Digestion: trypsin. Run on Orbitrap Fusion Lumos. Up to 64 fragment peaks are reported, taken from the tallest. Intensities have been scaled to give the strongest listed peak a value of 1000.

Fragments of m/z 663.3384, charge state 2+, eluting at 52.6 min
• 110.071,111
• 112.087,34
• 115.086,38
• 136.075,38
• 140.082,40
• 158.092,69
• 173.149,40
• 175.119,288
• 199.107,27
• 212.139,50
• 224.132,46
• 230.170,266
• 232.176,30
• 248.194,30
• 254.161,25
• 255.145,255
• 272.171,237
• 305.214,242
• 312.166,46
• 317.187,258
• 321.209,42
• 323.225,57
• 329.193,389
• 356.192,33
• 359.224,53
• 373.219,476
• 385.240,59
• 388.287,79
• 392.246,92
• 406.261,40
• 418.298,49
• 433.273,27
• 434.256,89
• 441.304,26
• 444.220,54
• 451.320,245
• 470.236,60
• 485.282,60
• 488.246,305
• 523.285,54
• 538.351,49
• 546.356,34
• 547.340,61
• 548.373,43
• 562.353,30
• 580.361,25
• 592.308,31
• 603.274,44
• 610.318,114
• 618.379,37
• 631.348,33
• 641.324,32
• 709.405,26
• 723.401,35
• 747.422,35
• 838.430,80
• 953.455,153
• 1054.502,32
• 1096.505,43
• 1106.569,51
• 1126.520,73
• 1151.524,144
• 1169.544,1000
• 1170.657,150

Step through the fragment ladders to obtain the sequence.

Precursor m/z = 663.3384, charge = 2+, neutral mass = 1324.662 Da.

y series | from C-terminus | start H2O + H+ (19.018):
y1 175.119: +156.101 = R
y2 272.171: +97.052 = P
y3 373.219: +101.048 = T
y4 488.246: +115.027 = D
y5 603.274: +115.028 = D
End of the y ladder to MH+: 722.40 = a stretch of undetermined residues

Reading the b ions from the N-terminus, with a proton (1.007) as the start:
b1 392.246: +391.239 = S with the terminal +304.21
b2 523.285: +131.039 = M
b3 610.318: +87.033 = S
b4 723.401: +113.083 = L/I
b5 838.430: +115.029 = D
b6 953.455: +115.025 = D
b7 1054.502: +101.047 = T
How far from the last b ion to MH+ minus water? 253.16 = a gap (could be P + R, in either order)

Matched peptide: [TMTpro]-SMSIDDTPR. Calculated mass: 1324.662 Da. The masses do not tell L from I, so that choice is not read from the ladders.

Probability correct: 0.99
Assignments:
ion	m/z
y3	373.219
y4	488.246
y1	175.119
y2-NH3	255.145
tag ion	305.214
y2	272.171
b6	953.455
b3	610.318
b1	392.246
b5	838.430
y1-NH3	158.092
y4-H2O	470.236
b2	523.285
y5	603.274
b4	723.401
immonium R-NH3	112.087
y3-NH3	356.192
b7	1054.502
b3-H2O	592.308
y2-H2O	254.161